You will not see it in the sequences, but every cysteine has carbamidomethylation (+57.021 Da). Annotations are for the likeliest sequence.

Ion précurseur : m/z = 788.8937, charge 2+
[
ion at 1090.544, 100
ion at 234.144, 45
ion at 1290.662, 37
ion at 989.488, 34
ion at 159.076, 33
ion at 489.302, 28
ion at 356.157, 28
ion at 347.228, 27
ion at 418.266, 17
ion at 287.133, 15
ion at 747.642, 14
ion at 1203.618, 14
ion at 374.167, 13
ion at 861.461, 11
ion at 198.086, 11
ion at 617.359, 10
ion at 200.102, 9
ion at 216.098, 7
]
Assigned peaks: 159.076 b2, 198.086 QS-H2O internal, 200.102 AQ internal, 216.098 QS internal, 234.144 y2, 287.133 b3, 347.228 y3, 356.157 b4-H2O, 374.167 b4, 418.266 y4, 489.302 y5, 617.359 y6, 989.488 y9, 1090.544 y10, 1203.618 y11, 1290.662 y12
Match: SAQSLTEDQQAALSK [0.99]
Monoisotopic mass: 1575.7740 Da | Mass error: -0.7 ppm | Order not shown by the fragments: S1-A2, E7-Q9, S14-K15

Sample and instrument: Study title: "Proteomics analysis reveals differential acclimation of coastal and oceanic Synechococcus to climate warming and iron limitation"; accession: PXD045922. Recorded for this sample: organism: Synechococcus sp; material: cells; medium: Aquil synthetic seawater. Digested with trypsin. Acquired on Q Exactive.